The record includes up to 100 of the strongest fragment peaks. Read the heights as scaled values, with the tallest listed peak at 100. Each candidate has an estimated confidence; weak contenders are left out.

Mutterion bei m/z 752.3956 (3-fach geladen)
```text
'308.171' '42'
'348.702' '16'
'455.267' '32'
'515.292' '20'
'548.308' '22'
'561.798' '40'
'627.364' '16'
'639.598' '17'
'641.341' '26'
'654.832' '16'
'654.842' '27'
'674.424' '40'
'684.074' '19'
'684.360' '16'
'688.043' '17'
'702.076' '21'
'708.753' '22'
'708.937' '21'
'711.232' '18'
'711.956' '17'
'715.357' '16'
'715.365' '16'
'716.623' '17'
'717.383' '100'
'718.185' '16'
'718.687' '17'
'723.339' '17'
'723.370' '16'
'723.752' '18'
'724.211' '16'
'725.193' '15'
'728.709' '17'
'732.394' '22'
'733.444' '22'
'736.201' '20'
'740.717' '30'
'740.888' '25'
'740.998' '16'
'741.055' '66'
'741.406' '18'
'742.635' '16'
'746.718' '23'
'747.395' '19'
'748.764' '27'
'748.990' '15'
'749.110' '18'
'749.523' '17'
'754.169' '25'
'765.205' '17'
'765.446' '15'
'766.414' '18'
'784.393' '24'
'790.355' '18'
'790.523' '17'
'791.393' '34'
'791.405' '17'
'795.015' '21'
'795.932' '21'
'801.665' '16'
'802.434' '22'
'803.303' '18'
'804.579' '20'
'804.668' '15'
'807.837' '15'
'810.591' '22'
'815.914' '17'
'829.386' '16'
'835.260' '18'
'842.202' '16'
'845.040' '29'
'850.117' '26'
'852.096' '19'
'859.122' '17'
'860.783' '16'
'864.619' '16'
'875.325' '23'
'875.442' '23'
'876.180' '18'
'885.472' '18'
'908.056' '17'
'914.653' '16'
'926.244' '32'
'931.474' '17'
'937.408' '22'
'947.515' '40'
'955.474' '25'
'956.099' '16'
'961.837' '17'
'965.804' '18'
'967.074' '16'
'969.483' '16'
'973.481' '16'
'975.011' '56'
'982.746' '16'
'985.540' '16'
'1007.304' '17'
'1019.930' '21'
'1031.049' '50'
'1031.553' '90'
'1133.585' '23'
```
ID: GHLAKIYAMHWGTDSRLLVS
Conf.: good, 90%
Molecular formula: C102H159N29O27S
Calculated mass: 2254.1681 Da
Precursor error: -1.4 ppm
Cleavages seen: 7 of 19
Measured neutral mass: 2254.165 Da
Order not fixed by the main ion series: G1-H2, A4-M9, G12-D14, S15-L17, L18-S20
Explained peaks: {"674.424": "y6", "947.515": "y9", "1133.585": "y10", "1031.049": "y18(2+)", "308.171": "b3", "985.540": "b9", "561.798": "b10(2+)", "654.842": "b11(2+)", "791.393": "b14(2+)", "969.483": "b17(2+)", "765.446": "b7-H2O", "766.414": "b7-NH3", "746.718": "parent-NH3(3+)", "1031.553": "y18(2+) iso1"}

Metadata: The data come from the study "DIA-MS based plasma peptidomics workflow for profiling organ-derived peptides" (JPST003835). The material is from Mus musculus. Sample details: material: hippocampus; extract: endogenous peptide extract. Protease digestion: not performed. Instrument for these spectra: timsTOF HT.